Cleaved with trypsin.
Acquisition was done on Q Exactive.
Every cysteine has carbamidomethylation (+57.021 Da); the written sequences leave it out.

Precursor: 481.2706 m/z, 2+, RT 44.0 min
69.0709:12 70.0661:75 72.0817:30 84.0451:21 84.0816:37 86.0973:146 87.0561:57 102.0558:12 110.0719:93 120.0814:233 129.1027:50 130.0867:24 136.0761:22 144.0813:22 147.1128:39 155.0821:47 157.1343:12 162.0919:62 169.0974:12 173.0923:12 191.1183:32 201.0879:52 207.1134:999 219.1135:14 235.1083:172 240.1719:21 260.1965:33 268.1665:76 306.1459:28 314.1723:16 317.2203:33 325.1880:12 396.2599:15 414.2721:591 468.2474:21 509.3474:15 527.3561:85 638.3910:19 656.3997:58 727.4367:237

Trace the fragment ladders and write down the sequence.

With m/z 481.2706 and charge 2+, the precursor has a neutral mass of 960.527 Da.

y ions, from the C-terminus, starting at water plus a proton (19.018):
y1 147.1128: +128.0950 = K
y2 260.1965: +113.0837 = L/I
y3 317.2203: +57.0238 = G
y4 414.2721: +97.0518 = P
y5 527.3561: +113.0840 = L/I
y6 656.3997: +129.0436 = E
y7 727.4367: +71.0370 = A
From the end of the y ladder to the whole peptide (MH+): 234.10 = a gap consistent with A + Y, or F + S, or H + P

b series | from N-terminus | start H+ (1.007):
b2 235.1083: +234.1010 = a gap consistent with A + Y, or F + S, or H + P
b3 306.1459: +71.0376 = A

These singly charged ions give only part of the sequence: [234.1010]AELPGLK. L = Leu or Ile.

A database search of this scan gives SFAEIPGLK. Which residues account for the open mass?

234.1010 Da is SF, whose residues add up to 234.100.
The whole peptide comes to 960.528 Da, against 960.527 measured.

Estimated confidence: very strong
Marked peaks:
147.1128 → y1 +K
260.1965 → y2 +L
317.2203 → y3 +G
414.2721 → y4 +P
527.3561 → y5 +I
656.3997 → y6 +E
727.4367 → y7 +A
235.1083 → b2 +SF
306.1459 → b3 +A
129.1027 → y1-H2O
130.0867 → y1-NH3
396.2599 → y4-H2O
638.3910 → y6-H2O
207.1134 → a2
155.0821 → PG internal
173.0923 → AE-CO internal
191.1183 → FA-CO internal
201.0879 → AE internal
219.1135 → FA internal
268.1665 → IPG internal
314.1723 → AEI internal
70.0661 → imm(P)
84.0451 → imm(E-H2O)
84.0816 → imm(K-NH3)
86.0973 → imm(L/I)
102.0558 → imm(E)
120.0814 → imm(F)